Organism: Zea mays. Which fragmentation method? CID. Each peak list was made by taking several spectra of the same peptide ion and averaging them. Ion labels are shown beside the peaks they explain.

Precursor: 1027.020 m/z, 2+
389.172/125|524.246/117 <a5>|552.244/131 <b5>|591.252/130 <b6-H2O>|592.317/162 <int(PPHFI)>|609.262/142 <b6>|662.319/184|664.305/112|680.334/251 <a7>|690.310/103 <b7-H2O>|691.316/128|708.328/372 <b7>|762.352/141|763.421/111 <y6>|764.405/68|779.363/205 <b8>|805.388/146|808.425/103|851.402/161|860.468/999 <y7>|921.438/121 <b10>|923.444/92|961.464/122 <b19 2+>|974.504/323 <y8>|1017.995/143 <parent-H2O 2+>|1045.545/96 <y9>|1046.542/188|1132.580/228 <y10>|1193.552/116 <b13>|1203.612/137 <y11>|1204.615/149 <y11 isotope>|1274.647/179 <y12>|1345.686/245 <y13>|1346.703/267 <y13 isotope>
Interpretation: MGSYLGVAAASANPPHFIHL
Confidence: 99%
Formula: C94H141N25O25S
Calculated monoisotopic mass: 2052.0251 Da
Explained intensity: 77%